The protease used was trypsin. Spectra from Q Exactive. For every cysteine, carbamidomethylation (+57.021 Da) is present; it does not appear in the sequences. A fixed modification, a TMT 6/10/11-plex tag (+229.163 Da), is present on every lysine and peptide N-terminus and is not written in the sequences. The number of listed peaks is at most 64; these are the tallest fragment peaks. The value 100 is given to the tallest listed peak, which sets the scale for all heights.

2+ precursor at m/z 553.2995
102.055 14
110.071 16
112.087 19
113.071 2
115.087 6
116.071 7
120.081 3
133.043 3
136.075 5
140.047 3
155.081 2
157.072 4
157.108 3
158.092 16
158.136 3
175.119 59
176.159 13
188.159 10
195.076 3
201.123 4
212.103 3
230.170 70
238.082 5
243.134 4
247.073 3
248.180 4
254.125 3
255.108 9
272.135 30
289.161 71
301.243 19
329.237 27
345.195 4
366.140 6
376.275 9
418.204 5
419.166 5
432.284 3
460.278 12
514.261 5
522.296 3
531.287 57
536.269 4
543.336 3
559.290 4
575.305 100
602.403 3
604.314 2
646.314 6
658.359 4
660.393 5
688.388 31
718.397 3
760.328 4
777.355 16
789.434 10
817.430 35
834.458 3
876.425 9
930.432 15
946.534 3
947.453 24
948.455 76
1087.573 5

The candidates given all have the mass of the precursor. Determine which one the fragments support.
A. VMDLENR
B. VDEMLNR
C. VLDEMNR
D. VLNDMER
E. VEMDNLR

Candidate A.

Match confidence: 0.99
Peaks accounted for:
y1 175.119
y2 289.161
y3 418.204
y4 531.287
y5 646.314
y6 777.355
b1 329.237
b2 460.278
b3 575.305
b4 688.388
b5 817.430
y1-H2O 157.108
y1-NH3 158.092
y2-NH3 272.135
y4-NH3 514.261
y6-NH3 760.328
a1 301.243
a2 432.284
a4 660.393
a5 789.434
LE internal 243.134
MD internal 247.073
Imm-E 102.055
Imm-R-NH3 112.087
tag ion 230.170